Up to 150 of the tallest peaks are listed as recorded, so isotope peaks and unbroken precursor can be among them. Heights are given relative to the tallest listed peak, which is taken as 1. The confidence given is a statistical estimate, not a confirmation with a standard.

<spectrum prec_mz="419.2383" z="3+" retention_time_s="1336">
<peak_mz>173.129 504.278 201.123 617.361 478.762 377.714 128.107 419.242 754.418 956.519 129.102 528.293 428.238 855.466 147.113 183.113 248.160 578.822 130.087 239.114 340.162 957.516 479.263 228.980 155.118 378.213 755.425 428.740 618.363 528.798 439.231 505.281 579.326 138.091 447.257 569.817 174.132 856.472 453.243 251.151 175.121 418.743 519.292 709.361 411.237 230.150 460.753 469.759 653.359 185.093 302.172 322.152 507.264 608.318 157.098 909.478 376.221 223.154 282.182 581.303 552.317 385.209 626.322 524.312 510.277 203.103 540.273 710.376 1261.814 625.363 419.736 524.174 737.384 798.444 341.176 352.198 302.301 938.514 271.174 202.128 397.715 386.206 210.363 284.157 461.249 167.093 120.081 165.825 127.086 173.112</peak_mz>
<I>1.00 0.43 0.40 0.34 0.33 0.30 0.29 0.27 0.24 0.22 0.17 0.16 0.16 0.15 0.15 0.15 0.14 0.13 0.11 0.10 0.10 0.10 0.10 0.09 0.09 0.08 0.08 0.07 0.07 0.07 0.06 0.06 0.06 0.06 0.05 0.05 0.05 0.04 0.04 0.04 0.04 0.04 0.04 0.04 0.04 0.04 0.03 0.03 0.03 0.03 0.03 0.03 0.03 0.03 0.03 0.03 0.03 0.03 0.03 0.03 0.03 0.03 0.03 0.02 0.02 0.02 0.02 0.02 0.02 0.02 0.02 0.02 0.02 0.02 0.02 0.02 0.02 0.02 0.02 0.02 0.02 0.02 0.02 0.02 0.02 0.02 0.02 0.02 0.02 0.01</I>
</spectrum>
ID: VTVTTHIGAQTK [secure, 99%]
Molecular formula: C54H94N16O18 | Theoretical neutral mass: 1254.6932 Da | Precursor mass error: -0.1 ppm | Bonds covered: 11 of 11 | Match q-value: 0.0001
Fragment annotation: a(2) = 173.129 | y(5) = 504.278 | b(2) = 201.123 | y(6) = 617.361 | y(9)^2+ = 478.762 | y(7)^2+ = 377.714 | p^3+ = 419.242 | y(7) = 754.418 | y(9) = 956.519 | y(1)-18 = 129.102 | y(10)^2+ = 528.293 | y(8)^2+ = 428.238 | y(8) = 855.466 | y(1) = 147.113 | b(2)-18 = 183.113 | y(2) = 248.160 | y(11)^2+ = 578.822 | y(1)-17 = 130.087 | internal TH = 239.114 | internal TTH = 340.162 | y(9) 13C = 957.516 | y(9)^2+ 13C = 479.263 | y(7)^2+ 13C = 378.213 | y(7) 13C = 755.425 | y(8)^2+ 13C = 428.740 | y(6) 13C = 618.363 | y(10)^2+ 13C = 528.798 | internal VTTH = 439.231 | y(5) 13C = 505.281 | y(11)^2+ 13C = 579.326 | y(4) = 447.257 | y(11)-18^2+ = 569.817 | a(2) 13C = 174.132 | y(8) 13C = 856.472 | internal TTHI = 453.243 | internal HI = 251.151 | y(10)-18^2+ = 519.292 | y(2)-18 = 230.150 | y(9)-18^2+ = 469.759 | internal TT-18 = 185.093 | internal TVT = 302.172 | internal TTH-18 = 322.152 | y(3) = 376.221 | internal HI-28 = 223.154 | b(3)-18 = 282.182 | internal TT = 203.103 | internal THI = 352.198 | y(9)-18 = 938.514 | b(2) 13C = 202.128

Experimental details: Sample details: organism: Metallosphaera javensis; material: whole cells; treatment: none (host monoculture). Digestion enzyme: trypsin. Peptides were fragmented with HCD and the spectra were recorded on Orbitrap Exploris 480.